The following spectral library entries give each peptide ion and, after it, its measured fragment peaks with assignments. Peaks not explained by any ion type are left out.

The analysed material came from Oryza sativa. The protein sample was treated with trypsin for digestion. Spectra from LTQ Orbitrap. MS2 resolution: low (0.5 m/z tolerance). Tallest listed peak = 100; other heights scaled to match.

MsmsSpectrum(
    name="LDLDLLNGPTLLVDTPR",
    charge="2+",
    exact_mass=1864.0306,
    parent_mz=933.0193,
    peaks=[
    (272.34,6,"y2+"),
    (373.23,40,"y3+"),
    (457.12,9,"b4+"),
    (488.35,45,"y4+"),
    (489.45,9,"y4+ isotope"),
    (552.11,9,"b5-H2O+"),
    (570.27,22,"b5+"),
    (571.14,6,"b5+ isotope"),
    (587.36,51,"y5+"),
    (588.36,9,"y5+ isotope"),
    (655.37,6,"a6+"),
    (683.35,32,"b6+"),
    (684.39,10,"b6+ isotope"),
    (700.44,54,"y6+"),
    (701.47,12,"y6+ isotope"),
    (780.29,19,"b7-NH3+"),
    (781.41,9,"b7-NH3+ isotope"),
    (795.56,6,"y7-H2O+"),
    (797.26,36,"b7+"),
    (798.41,10,"b7+ isotope"),
    (813.50,9,"y7+"),
    (819.15,11,"y15++"),
    (837.25,7,"b8-NH3+"),
    (914.42,10,"y8+"),
    (1011.51,48,"y9+"),
    (1012.60,32,"y9+ isotope"),
    (1068.56,100,"y10+"),
    (1069.62,41,"y10+ isotope"),
    (1147.59,22,"b11-H2O+"),
    (1164.63,11,"y11-H2O+"),
    (1165.48,33,"b11+"),
    (1166.42,13,"b11+ isotope"),
    (1182.52,85,"y11+"),
    (1183.62,57,"y11+ isotope"),
    (1261.55,27,"b12-NH3+"),
    (1278.49,34,"b12+"),
    (1279.52,18,"b12+ isotope"),
    (1295.70,40,"y12+"),
    (1296.76,25,"y12+ isotope"),
    (1359.71,8,"b13-H2O+"),
    (1360.63,18,"b13-NH3+"),
    (1361.55,9,"b13-NH3+ isotope"),
    (1377.59,31,"b13+"),
    (1378.54,15,"b13+ isotope"),
    (1475.65,11,"b14-NH3+"),
    (1575.91,7,"b15-H2O+")
]
)
Match confidence: 99%

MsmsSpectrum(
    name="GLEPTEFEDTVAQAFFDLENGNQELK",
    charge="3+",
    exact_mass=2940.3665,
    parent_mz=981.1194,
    peaks=[
    (627.23,22,"b6+"),
    (670.32,11,"y6-H2O+"),
    (688.07,32,"y6+"),
    (727.16,12,"y12++"),
    (802.43,100,"y7+"),
    (826.68,12,"y14++"),
    (862.44,37,"y15++"),
    (875.32,25,"a8+"),
    (891.68,31,"b16++"),
    (903.22,17,"b8+"),
    (914.33,14,"y8-NH3+"),
    (931.37,29,"y8+"),
    (932.20,19,"y8+ isotope"),
    (1044.57,12,"y9+"),
    (1070.58,31,"b19++"),
    (1155.98,30,"b21++"),
    (1158.03,32,"y20++"),
    (1159.47,51,"y10+"),
    (1160.34,17,"y10+ isotope"),
    (1190.50,15,"a11+"),
    (1200.40,24,"b11-H2O+"),
    (1213.24,17,"b22++"),
    (1218.31,59,"b11+"),
    (1222.99,13,"y21++"),
    (1276.92,55,"b23++"),
    (1306.43,26,"y11+"),
    (1307.24,26,"y11+ isotope"),
    (1321.52,80,"y23++"),
    (1341.43,60,"b24++"),
    (1397.72,52,"b25++"),
    (1417.51,26,"b13+"),
    (1436.62,14,"y12-NH3+"),
    (1488.39,33,"b14+"),
    (1635.49,16,"b15+")
]
)
Match confidence: 99%